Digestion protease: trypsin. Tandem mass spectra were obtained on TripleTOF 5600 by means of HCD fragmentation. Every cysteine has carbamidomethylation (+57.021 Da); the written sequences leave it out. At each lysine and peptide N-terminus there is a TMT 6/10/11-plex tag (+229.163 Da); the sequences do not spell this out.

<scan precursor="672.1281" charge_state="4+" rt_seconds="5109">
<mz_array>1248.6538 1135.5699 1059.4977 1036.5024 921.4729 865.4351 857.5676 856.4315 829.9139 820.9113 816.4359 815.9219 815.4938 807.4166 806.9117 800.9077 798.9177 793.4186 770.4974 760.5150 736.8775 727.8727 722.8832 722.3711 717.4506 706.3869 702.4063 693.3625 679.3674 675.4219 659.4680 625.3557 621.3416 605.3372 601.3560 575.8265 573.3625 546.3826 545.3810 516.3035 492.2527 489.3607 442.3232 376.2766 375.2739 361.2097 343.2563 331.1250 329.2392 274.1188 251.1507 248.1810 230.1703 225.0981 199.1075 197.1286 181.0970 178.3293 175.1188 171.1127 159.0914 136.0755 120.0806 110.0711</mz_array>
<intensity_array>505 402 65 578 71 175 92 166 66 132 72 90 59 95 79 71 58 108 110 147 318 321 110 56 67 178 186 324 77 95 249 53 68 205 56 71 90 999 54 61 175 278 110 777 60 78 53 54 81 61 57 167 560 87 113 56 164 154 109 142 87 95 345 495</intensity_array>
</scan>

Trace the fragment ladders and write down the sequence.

In neutral form, the 4+ precursor at m/z 672.1281 has a mass of 2684.483 Da.

For the y series, read from the C-terminus and start from water plus a proton (19.018):
y1 376.2766: +357.2588 = K(+229.16)
y2 489.3607: +113.0841 = L/I
y3 546.3826: +57.0219 = G
y4 659.4680: +113.0854 = L/I
y5 760.5150: +101.0470 = T
y6 857.5676: +97.0526 = P
Spacing between the final y ion and MH+: 1827.92 = a gap that this step does not resolve

The b ions, taken from the N-terminus, build up from a proton (1.007):
b1 361.2097: +360.2024 = M with the terminal +229.16
b2 492.2527: +131.0430 = M
b3 605.3372: +113.0845 = L/I
b4 706.3869: +101.0497 = T
b5 793.4186: +87.0317 = S
b6 921.4729: +128.0543 = Q
b7 1036.5024: +115.0295 = D
b8 1135.5699: +99.0675 = V
b9 1248.6538: +113.0839 = L/I

Given the precursor mass, the b ion at 1248.6538 and the y ion at 857.5676 break bonds that are 580.28 apart: a gap that this step does not resolve

Reading, N- to C-terminus: MMLTSQDVL<580.28>PTLGLK (unresolved stretches are given as masses). L stands for leucine or isoleucine, which have the same mass.

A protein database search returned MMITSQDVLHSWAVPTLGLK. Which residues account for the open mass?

The gap of 580.28 is HSWAV, calculated 580.276.
Calculated mass 2684.480 Da; observed 2684.483 Da.

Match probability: 99%
Fragment annotation: [(546.3826, "y3"), (376.2766, "y1"), (1036.5024, "b7"), (230.1703, "intact tag"), (1248.6538, "b9"), (110.0711, "immonium H"), (1135.5699, "b8"), (693.3625, "b10²⁺"), (727.8727, "b11-H2O²⁺"), (736.8775, "b11²⁺"), (489.3607, "y2"), (659.4680, "y4"), (605.3372, "b3"), (706.3869, "b4"), (492.2527, "b2"), (865.4351, "b13²⁺"), (856.4315, "b13-H2O²⁺"), (181.0970, "PT-H2O internal"), (760.5150, "y5"), (171.1127, "AV internal"), (820.9113, "b12-H2O²⁺"), (199.1075, "PT internal"), (793.4186, "b5"), (857.5676, "y6"), (225.0981, "HS internal"), (159.0914, "immonium W"), (361.2097, "b1"), (921.4729, "b6"), (829.9139, "b12²⁺"), (274.1188, "SW internal"), (251.1507, "LH internal"), (197.1286, "VP internal"), (331.1250, "SQD internal")]